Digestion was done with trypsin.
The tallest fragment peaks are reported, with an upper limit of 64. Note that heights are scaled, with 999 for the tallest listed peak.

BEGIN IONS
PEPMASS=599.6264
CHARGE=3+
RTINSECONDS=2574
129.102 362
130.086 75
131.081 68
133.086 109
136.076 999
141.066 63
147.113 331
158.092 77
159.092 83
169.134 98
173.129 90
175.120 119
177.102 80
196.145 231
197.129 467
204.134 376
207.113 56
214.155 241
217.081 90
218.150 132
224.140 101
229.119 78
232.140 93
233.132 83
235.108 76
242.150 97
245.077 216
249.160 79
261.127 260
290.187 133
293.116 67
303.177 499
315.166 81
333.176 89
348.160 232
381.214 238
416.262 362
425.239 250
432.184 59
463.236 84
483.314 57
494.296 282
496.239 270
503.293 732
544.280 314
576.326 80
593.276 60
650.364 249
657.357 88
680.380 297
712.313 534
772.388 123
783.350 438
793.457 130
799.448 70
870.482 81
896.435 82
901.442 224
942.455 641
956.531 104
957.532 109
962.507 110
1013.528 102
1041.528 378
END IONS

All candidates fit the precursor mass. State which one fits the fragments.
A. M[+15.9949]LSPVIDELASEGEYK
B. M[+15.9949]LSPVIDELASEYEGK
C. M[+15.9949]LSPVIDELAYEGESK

B fits best.

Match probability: 0.99
Peaks accounted for: 136.076 immonium Y | 712.313 y6 | 197.129 b2-CH4SO | 783.350 y7 | 204.134 y2 | 129.102 y1-H2O | 147.113 y1 | 544.280 b5 | 496.239 y4 | 261.127 b2 | 425.239 internal-PVID | 381.214 b4-CH4SO | 348.160 b3 | 901.442 b8 | 772.388 b7 | 333.176 y3 | 657.357 b6 | 233.132 a2 | 896.435 y8 | 315.166 y3-H2O | 130.086 y1-NH3